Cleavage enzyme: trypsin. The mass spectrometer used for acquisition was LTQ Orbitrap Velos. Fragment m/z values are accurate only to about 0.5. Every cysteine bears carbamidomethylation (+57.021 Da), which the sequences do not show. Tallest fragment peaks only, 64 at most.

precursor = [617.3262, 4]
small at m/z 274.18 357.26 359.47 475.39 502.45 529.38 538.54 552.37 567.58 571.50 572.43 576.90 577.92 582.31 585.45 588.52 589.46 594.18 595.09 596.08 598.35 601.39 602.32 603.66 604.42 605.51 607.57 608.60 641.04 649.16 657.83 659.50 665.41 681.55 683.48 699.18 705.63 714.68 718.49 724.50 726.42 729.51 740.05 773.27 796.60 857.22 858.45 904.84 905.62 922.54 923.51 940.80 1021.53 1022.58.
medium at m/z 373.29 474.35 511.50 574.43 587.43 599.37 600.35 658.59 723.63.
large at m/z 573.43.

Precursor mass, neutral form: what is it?
The expression (m/z − 1.00728) × 4 evaluates to 2465.276 Da.

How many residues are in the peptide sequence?
23 residues in total.

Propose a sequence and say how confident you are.
LTYTGSLGEVMQESIQAALTVVR (secure)

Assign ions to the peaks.
274.18 -> y2 | 373.29 -> y3 | 474.35 -> y4 | 587.43 -> y5 | 729.51 -> y7 | 594.18 -> y11²⁺ | 723.63 -> y13²⁺ | 1021.53 -> b10 | 511.50 -> b10²⁺ | 475.39 -> y4 isotope | 588.52 -> y5 isotope | 1022.58 -> b10 isotope

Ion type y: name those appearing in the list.
y2, y3, y4, y5, y7, y11 and y13.

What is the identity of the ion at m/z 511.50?
The ion b10²⁺ accounts for m/z 511.50: the first 10 residues (LTYTGSLGEV), charge 2+.